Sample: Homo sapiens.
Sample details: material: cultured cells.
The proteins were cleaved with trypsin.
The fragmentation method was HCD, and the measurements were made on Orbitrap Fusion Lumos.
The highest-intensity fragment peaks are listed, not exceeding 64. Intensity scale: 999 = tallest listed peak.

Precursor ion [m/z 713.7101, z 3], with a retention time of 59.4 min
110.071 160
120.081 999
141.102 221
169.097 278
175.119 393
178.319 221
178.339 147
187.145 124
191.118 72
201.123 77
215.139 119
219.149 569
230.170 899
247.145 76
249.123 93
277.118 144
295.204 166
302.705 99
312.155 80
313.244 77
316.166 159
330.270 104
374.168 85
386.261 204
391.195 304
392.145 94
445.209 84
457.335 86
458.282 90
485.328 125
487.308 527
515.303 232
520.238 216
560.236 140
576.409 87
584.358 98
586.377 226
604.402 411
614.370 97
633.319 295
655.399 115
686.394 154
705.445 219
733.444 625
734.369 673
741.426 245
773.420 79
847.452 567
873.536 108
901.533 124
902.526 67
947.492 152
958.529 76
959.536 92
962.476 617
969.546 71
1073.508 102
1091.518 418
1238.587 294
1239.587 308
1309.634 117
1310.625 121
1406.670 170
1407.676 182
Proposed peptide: FVK(tmt)EPAFEDITLESER - 99%
Modifications: a TMT 6/10/11-plex tag on K3; Formula: C94[13C]4H152N21[15N]O31; Error: -0.6 ppm; Cleavages seen: 13 of 15; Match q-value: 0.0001; Precursor neutral mass: 2138.108 Da
Labelled peaks:
- imm. F, 120.081
- internal-PA-CO, 141.102
- internal-PA, 169.097
- y1, 175.119
- internal-IT-CO, 187.145
- internal-IT, 215.139
- a2, 219.149
- intact tag, 230.170
- b2, 247.145
- internal-FE-CO, 249.123
- internal-FE, 277.118
- b3++, 302.705
- internal-PAF, 316.166
- y3-NH3, 374.168
- y3, 391.195
- internal-FED, 392.145
- internal-EPAF, 445.209
- internal-VK(tmt), 457.335
- internal-K(tmt)E, 487.308
- y4, 520.238
- internal-PAFED, 560.236
- a3, 576.409
- internal-K(tmt)EP, 584.358
- internal-VK(tmt)E, 586.377
- b3, 604.402
- y5, 633.319
- internal-K(tmt)EPA, 655.399
- a4, 705.445
- b4, 733.444
- y6, 734.369
- y7, 847.452
- a6, 873.536
- b6, 901.533
- y8, 962.476
- y9-H2O, 1073.508
- y9, 1091.518
- y10, 1238.587
- y10 isotope, 1239.587
- y11, 1309.634
- y11 isotope, 1310.625
- y12, 1406.670
- y12 isotope, 1407.676